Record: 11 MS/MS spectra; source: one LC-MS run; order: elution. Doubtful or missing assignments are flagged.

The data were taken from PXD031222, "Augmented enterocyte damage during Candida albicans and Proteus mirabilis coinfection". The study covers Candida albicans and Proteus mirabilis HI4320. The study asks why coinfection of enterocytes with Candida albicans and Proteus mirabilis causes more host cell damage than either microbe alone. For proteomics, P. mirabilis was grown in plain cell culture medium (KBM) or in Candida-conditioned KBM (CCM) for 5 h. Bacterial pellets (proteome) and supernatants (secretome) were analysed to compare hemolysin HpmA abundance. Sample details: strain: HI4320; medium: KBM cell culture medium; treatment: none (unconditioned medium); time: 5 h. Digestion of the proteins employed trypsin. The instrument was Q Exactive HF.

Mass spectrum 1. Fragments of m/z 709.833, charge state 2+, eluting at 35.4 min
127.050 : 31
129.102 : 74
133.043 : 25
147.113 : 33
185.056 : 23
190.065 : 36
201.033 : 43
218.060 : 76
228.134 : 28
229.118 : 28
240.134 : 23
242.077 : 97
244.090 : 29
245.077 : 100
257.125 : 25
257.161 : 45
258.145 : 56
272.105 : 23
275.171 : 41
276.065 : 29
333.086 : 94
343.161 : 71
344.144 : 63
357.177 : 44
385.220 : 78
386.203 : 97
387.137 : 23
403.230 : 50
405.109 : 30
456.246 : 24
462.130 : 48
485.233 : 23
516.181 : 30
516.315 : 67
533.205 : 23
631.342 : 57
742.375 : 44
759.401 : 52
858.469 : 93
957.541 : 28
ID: GC[Carbamidomethyl]DEVVQDIQQK
Certainty: very strong
Could also be: nothing close
Modified residues: carbamidomethylation on C2 | Chemical formula: C57H95N17O23S | Intensity explained: 82% | Taxon: Proteus mirabilis | Order not shown by the fragments: G1-C2
Fragment assignments: internal DE = 245.077, y3-NH3 = 386.203, b3 = 333.086, y7 = 858.469, y3-H2O = 385.220, b2 = 218.060, y1-H2O = 129.102, internal VQD = 343.161, y4 = 516.315, internal DEV = 344.144, y5 = 631.342, y2-NH3 = 258.145, y6 = 759.401, y3 = 403.230, b4 = 462.130, y2-H2O = 257.161, internal QDI = 357.177, y6-NH3 = 742.375, y2 = 275.171, a2 = 190.065, y1 = 147.113, internal C[Carbamidomethyl]DE = 405.109, internal C[Carbamidomethyl]D = 276.065, y8 = 957.541, internal EV = 229.118, internal VQ = 228.134, internal QQ = 257.125, immonium C(cam) = 133.043, internal EVVQ = 456.246, internal QDIQ = 485.233

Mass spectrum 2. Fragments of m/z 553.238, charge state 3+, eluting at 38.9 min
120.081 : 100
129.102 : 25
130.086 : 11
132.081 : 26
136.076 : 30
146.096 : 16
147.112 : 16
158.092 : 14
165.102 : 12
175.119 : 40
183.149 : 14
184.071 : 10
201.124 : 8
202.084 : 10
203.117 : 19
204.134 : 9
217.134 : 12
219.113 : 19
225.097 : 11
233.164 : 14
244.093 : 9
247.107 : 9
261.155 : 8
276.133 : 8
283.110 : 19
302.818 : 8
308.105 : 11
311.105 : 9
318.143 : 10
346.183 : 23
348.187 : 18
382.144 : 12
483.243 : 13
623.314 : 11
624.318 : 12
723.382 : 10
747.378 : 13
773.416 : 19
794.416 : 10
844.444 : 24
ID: no confident match

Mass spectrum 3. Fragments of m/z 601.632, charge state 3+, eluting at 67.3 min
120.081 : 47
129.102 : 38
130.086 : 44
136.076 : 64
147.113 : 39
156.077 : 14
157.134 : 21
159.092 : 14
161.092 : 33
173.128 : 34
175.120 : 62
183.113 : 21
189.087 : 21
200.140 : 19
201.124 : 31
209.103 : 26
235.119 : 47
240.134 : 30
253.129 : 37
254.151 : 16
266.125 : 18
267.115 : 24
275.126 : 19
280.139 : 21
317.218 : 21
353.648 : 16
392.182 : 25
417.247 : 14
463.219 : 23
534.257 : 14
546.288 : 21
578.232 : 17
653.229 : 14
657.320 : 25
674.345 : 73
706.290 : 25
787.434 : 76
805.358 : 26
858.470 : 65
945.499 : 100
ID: TSN[Deamidated]HHQVVIDYLAAHP
Certainty: moderate
Could also be: nothing close
Fragment assignments: immonium Y = 136.076, y2-H2O = 235.119, y2 = 253.129, a2 = 161.092, b7 = 805.358, b6 = 706.290, b2 = 189.087, b5 = 578.232, b6(2+) = 353.648

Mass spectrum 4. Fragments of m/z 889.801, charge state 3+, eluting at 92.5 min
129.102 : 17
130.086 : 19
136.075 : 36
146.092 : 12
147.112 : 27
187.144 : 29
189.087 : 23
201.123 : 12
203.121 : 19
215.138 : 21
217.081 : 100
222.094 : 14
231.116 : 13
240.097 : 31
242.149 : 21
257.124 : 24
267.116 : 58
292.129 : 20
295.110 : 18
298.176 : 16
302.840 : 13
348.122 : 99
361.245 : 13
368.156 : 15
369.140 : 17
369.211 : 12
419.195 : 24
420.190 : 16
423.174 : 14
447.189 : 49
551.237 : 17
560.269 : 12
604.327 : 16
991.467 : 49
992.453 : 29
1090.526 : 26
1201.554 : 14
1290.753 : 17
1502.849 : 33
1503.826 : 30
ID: MYQQEVTITAPN[Deamidated]GLHTRPAAQLVK
Certainty: moderate
Could also be: nothing close
Fragment assignments: a2 = 267.116, immonium Y = 136.075, y14 = 1502.849, y1 = 147.112, y1-NH3 = 130.086, b2 = 295.110, y12 = 1290.753, y1-H2O = 129.102, b4 = 551.237, internal YQQ = 420.190, b3 = 423.174

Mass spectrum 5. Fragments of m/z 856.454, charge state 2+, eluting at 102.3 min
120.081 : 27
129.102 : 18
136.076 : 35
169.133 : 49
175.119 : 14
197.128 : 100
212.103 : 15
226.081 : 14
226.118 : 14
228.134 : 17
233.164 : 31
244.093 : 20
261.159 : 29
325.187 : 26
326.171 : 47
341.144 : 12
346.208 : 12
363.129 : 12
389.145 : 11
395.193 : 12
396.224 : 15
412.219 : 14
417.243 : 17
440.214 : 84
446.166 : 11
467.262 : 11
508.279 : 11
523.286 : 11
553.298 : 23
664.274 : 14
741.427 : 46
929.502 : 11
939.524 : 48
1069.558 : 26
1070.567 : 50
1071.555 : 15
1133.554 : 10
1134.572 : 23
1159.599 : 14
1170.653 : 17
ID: [Delta:H(2)C(2)]-VAENIGYPTPNLAAQK
Certainty: strong
Could also be: nothing close
Modified residues: an acetaldehyde adduct on the N-terminus | Intensity explained: 64% | Taxon: Proteus mirabilis | Order not shown by the fragments: V1-A2, G6-Y7, P8-T9, P10-L12, A14-K16
Fragment assignments: b2 = 197.128, b4 = 440.214, a2 = 169.133, y9 = 939.524, b3 = 326.171, y7 = 741.427, immonium Y = 136.076, internal PNL = 325.187, b5 = 553.298, internal EN = 244.093, y1-H2O = 129.102, internal NI = 228.134, y4 = 417.243, internal PNLA = 396.224, internal PN = 212.103, y11 = 1159.599, internal EN-H2O = 226.081, a4 = 412.219, y3 = 346.208, internal PTPNL = 523.286, internal PNLAA = 467.262

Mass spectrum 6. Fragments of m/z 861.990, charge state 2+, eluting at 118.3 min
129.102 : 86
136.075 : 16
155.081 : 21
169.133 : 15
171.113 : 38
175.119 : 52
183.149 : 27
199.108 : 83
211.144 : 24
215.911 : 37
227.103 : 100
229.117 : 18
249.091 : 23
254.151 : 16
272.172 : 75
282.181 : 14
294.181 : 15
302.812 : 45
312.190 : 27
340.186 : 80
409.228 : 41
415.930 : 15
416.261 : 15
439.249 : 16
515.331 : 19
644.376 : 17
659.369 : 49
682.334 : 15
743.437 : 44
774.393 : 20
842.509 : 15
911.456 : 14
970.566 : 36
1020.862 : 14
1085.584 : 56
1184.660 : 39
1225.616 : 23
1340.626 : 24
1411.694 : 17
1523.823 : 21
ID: AKPELVDQVVEVIQR
Certainty: very strong
Could also be: nothing close
Modified residues: none | Chemical formula: C76H131N21O24 | Intensity explained: 30% | Taxon: Proteus mirabilis | Order not shown by the fragments: A1-K2, P3-L5, I13-Q14
Fragment assignments: internal PEL = 340.186, y9 = 1085.584, y1 = 175.119, y6 = 743.437, y10 = 1184.660, y8 = 970.566, y13 = 1523.823, y4 = 515.331, y5 = 644.376, y7 = 842.509, y3 = 416.261

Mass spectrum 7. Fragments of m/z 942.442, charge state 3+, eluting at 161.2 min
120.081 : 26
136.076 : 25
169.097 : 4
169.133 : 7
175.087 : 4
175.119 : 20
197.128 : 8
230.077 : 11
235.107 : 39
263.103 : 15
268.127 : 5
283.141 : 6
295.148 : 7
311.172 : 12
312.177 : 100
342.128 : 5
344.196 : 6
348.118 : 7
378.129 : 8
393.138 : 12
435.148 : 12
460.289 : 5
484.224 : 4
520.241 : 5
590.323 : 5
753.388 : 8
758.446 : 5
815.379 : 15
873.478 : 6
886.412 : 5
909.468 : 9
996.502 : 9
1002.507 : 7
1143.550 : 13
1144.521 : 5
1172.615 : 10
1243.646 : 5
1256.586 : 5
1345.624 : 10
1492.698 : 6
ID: DFDGINPVFFTTSQLGEAAPAYGN[Deamidated]HR
Certainty: strong
Could also be: nothing close
Modified residues: deamidation on N24 | Chemical formula: C127H181N33O41 | Intensity explained: 67% | Taxon: Proteus mirabilis | Order not shown by the fragments: D1-F2, I5-Q14, L15-A18, P20-Y22, G23-N24
Fragment assignments: y2 = 312.177, a2 = 235.107, immonium F = 120.081, immonium Y = 136.076, y1 = 175.119, y7 = 815.379, b2 = 263.103, b4 = 435.148, internal NPV = 311.172, internal PV = 197.128, b3 = 378.129, y2-NH3 = 295.148, internal PV-CO = 169.133, internal PVF = 344.196, y8 = 886.412, y12 = 1256.586, internal AP = 169.097, y4 = 484.224

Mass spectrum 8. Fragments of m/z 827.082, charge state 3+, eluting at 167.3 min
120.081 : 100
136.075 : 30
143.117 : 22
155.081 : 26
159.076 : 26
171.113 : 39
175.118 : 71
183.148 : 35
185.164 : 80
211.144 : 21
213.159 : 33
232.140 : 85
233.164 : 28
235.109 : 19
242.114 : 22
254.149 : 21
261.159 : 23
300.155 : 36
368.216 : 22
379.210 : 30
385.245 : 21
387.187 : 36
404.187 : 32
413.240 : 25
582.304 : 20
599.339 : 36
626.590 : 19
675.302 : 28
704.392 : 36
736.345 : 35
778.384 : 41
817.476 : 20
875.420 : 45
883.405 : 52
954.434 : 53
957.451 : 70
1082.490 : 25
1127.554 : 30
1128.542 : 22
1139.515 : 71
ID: IVSALDIMTEGPLGGAAFNNEFGR
Certainty: strong
Could also be: nothing close
Modified residues: none | Chemical formula: C109H171N29O35S | Intensity explained: 66% | Taxon: Proteus mirabilis | Order not shown by the fragments: I1-V2, S3-D6, I7-L13, G15-A16, N19-E21
Fragment assignments: immonium F = 120.081, y2 = 232.140, a2 = 185.164, y1 = 175.118, y11 = 1139.515, y8 = 954.434, y7 = 883.405, y17-H2O(2+) = 875.420, internal LG = 171.113, b6 = 599.339, internal SALD = 387.187, internal ALD = 300.155, y6 = 736.345, internal PL-CO = 183.148, b2 = 213.159, y3 = 379.210, internal SA = 159.076, internal GP = 155.081, internal ALDI = 413.240, y10 = 1082.490, internal LG-CO = 143.117, internal PL = 211.144

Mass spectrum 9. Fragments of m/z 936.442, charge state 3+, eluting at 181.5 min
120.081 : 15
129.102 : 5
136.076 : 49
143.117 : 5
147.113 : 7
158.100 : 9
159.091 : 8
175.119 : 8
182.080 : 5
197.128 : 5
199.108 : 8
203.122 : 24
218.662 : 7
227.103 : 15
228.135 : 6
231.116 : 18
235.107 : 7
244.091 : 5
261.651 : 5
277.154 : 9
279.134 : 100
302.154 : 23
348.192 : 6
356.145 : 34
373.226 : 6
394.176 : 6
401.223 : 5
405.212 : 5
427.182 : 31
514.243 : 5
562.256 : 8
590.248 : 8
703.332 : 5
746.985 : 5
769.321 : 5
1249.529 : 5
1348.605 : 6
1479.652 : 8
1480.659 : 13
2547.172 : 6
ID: MVAVFDTAFHQTMPEEAYLYALPY
Certainty: strong
Could also be: nothing close
Modified residues: none | Chemical formula: C132H187N27O37S2 | Intensity explained: 77% | Taxon: Proteus mirabilis | Order not shown by the fragments: M1-V2, F5-M13, P14-L22
Fragment assignments: y2 = 279.134, immonium Y = 136.076, internal PEE = 356.145, internal PEEA = 427.182, a2 = 203.122, b3 = 302.154, b2 = 231.116, immonium F = 120.081, internal PE = 227.103, b13 iso1 = 1480.659, internal YL = 277.154, internal PEEAY = 590.248, internal PE-CO = 199.108, b13 = 1479.652, internal AY = 235.107, internal AYL = 348.192, a4 = 373.226, y1 = 182.080, b4 = 401.223, internal PEEAYL = 703.332, internal FHQT = 514.243

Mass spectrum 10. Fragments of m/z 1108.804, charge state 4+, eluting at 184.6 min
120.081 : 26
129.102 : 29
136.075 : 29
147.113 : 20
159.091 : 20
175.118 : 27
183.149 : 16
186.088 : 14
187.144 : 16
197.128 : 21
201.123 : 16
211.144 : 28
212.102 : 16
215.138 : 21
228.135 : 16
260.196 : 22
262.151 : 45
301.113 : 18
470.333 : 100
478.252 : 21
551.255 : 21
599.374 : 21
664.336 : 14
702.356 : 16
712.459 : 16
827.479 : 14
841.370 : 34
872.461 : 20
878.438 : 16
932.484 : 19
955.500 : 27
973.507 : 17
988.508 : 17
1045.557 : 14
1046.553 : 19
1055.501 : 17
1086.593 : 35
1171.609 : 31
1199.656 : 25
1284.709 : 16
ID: YRPVADAVTILLSEDDLNNEQQNSISEMISEQDIEPLLK picked at isotope +2
Certainty: moderate
Could also be: nothing close
Fragment assignments: y4 = 470.333, b10 = 1086.593, y10 = 1171.609, y1-H2O = 129.102, immonium Y = 136.075, internal PL = 211.144, b9-H2O = 955.500, y2 = 260.196, b9-H2O(2+) = 478.252, y5 = 599.374, internal TI = 215.138, internal PV = 197.128, y1 = 147.113, b8 = 872.461, b9 = 973.507, internal VT = 201.123, internal PL-CO = 183.149, y11 = 1284.709, b6 = 702.356, y3(2+) = 187.144, y6 = 712.459, internal LN = 228.135, y7 = 827.479

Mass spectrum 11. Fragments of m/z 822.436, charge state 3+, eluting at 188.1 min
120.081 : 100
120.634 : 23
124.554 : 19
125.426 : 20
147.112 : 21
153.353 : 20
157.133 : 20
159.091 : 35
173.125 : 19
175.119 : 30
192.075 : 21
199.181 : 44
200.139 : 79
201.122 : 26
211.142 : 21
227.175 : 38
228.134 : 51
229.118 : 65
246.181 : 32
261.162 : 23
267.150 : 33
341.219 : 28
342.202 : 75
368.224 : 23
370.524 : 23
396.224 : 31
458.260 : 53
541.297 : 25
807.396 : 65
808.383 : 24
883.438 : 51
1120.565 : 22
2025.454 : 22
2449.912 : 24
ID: IDILIFFWDPLNAVPHDPDVK picked at isotope +1
Certainty: strong
Could also be: nothing close
Modified residues: none | Chemical formula: C119H174N26O31 | Intensity explained: 42% | Taxon: Proteus mirabilis | Order not shown by the fragments: I1-D2, L4-V14, P15-D17, P18-D19
Fragment assignments: immonium F = 120.081, b3 = 342.202, y7 = 807.396, b2 = 229.118, y4 = 458.260, immonium W = 159.091, y2 = 246.181, internal PLNA = 396.224, a2 = 201.122, y1 = 147.112